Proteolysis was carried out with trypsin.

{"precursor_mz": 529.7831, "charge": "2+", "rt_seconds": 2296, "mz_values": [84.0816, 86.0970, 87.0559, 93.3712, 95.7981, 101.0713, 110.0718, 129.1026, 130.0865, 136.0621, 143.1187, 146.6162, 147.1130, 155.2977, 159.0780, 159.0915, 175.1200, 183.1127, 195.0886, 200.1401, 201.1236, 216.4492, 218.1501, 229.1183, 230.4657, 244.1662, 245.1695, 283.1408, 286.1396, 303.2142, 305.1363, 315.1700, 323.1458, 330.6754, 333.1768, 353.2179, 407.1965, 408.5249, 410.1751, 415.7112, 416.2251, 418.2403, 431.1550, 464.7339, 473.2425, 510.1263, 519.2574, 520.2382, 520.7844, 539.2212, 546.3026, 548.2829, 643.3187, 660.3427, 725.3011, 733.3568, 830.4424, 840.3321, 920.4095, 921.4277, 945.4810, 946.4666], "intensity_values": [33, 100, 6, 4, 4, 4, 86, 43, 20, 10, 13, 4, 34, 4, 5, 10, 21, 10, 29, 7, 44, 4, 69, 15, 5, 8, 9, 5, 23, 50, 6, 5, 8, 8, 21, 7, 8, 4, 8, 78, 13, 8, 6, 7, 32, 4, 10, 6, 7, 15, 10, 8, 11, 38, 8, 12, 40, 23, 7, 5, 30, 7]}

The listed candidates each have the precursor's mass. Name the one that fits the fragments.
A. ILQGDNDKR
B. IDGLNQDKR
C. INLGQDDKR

B fits best. b and y ions with a match: 5 for A, 11 for B and 6 for C.

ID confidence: firm
Fragment ions:
mz,ion
175.1200,y1
303.2142,y2
418.2403,y3
546.3026,y4
660.3427,y5
330.6754,y5^2
830.4424,y7
945.4810,y8
473.2425,y8^2
229.1183,b2
286.1396,b3
643.3187,y5-17
464.7339,y8-17^2
201.1236,a2
520.7844,prec-18^2
84.0816,Imm-K-17
86.0970,Imm-L/I
87.0559,Imm-N
101.0713,Imm-Q